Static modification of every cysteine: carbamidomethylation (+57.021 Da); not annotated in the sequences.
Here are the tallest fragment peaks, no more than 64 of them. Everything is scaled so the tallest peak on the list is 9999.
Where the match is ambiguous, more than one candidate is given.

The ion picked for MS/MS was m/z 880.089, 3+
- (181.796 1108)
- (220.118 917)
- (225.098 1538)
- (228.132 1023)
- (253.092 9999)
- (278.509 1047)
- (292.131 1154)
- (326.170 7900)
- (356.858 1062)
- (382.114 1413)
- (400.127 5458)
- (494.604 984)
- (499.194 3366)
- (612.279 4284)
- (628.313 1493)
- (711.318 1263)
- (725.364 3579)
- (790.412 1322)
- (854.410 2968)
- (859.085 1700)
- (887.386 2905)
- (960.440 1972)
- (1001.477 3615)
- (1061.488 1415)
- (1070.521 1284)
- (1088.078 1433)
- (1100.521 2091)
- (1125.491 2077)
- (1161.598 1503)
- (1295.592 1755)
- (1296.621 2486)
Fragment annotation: a_2 at 225.098, b_2 at 253.092, b_3-H2O at 382.114, b_3 at 400.127, b_4 at 499.194, b_5 at 612.279, b_6 at 725.364, b_7-CH4SO at 790.412, b_7 at 854.410, y_7 at 887.386, b_8 at 1001.477, y_19^2+ at 1070.521, y_9 at 1125.491, y_11 at 1295.592
Suggested sequence: DHM[Oxidation]VLLEFVTAAGITHGM[Dioxidation]DELYK
Confidence: 35%
Neutral mass: 2637.245 Da

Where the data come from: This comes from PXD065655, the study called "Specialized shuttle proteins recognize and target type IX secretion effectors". The analysed material came from Flavobacterium johnsoniae. Recorded for this sample: strain: CJ1827 (streptomycin-resistant derivative of ATCC 17061); material: cell lysate; medium: Casitone Yeast Extract (CYE); extract: anti-GFP co-immunoprecipitation after DSSO cross-linking. Protein digestion was performed with trypsin. Acquisition instrument: Q Exactive Plus. The software merged each recognised isotope cluster into one peak at charge 1.